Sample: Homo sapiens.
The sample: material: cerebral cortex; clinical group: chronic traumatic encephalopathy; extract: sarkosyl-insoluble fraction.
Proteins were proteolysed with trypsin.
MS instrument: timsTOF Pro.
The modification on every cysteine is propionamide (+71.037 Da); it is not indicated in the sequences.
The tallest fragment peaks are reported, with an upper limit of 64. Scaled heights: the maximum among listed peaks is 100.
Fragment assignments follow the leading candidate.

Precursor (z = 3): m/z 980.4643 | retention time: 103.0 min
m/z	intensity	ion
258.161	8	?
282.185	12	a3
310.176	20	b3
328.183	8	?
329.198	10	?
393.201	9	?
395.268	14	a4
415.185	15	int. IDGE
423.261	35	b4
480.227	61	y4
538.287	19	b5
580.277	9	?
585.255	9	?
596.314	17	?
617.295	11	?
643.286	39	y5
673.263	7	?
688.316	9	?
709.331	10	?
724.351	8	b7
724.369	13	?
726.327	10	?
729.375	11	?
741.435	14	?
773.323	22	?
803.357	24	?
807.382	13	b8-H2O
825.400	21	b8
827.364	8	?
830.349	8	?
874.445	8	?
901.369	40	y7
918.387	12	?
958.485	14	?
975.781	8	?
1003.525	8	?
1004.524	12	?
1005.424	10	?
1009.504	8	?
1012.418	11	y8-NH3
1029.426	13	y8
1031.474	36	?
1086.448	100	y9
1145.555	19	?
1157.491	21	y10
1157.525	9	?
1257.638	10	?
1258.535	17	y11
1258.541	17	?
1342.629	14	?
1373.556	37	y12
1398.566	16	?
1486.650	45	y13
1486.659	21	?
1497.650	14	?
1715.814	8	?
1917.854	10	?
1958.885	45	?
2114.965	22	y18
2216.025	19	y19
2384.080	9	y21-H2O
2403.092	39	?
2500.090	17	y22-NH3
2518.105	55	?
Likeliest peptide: [Gln->pyro-Glu]-QVVIDGETCLLDILDTAGQEEYSAM[Oxidation]R
ID confidence: 99%
Runners-up: none
Modifications: cyclisation to pyroglutamate on the N-terminus and oxidation on M25 | Formula: C124H199N31O47S2 | Calculated mass: 2938.3576 Da | Error: +4.6 ppm | Cleavages seen: 14 of 25 | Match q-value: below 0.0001 | Order not shown by the fragments: Q1-V3, G6-E7, C9-I13, S23-R26